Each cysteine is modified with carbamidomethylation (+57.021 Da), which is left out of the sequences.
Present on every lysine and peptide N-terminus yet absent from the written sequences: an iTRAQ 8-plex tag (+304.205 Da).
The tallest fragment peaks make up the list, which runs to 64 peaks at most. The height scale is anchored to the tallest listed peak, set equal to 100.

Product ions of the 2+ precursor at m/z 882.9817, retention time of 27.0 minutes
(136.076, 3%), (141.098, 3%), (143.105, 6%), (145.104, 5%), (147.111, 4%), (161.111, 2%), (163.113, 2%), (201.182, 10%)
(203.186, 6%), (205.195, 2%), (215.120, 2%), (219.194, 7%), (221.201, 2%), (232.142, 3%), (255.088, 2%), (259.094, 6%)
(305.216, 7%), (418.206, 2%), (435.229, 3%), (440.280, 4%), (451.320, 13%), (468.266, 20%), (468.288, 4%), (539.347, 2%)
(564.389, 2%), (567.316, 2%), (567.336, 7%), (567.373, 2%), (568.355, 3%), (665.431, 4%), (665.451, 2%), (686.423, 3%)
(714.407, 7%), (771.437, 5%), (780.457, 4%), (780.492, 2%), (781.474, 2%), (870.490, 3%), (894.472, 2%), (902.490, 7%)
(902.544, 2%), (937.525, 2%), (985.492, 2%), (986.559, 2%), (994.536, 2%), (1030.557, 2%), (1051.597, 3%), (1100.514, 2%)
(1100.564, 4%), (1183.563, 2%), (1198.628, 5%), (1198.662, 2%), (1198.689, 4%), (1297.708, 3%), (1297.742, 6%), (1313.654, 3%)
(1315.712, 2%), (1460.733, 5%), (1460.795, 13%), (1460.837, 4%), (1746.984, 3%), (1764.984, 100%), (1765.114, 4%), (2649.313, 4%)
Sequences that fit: {"YVFGVDDTLK": 0.99}
Mods: only the fixed ones
Molecular formula: C68[13C]14H129N17[15N]2O23
Share of listed intensity explained: 57%
Cleavages seen: 9 of 9
Precursor neutral mass: 1763.949 Da
Peak labels: 451.320 is y1, 564.389 is y2, 665.451 is y3, 780.492 is y4, 994.536 is y6, 1051.597 is y7, 1198.662 is y8, 1297.742 is y9, 468.266 is b1, 567.336 is b2, 714.407 is b3, 771.437 is b4, 870.490 is b5, 985.492 is b6, 1100.564 is b7, 1183.563 is b8-H2O, 440.280 is a1, 539.347 is a2, 686.423 is a3, 1764.984 is parent, 136.076 is imm(Y), 305.216 is whole tag

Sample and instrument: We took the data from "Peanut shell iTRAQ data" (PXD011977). The sample material stems from Arachis hypogaea. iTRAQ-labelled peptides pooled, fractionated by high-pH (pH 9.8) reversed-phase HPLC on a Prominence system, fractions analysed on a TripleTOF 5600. Sample conditions: run type: fraction series; material: shell; extract: high-pH reversed-phase peptide fraction; itraq channels: mixed treatment conditions. The proteins had been digested by trypsin. Acquisition instrument: TripleTOF 5600.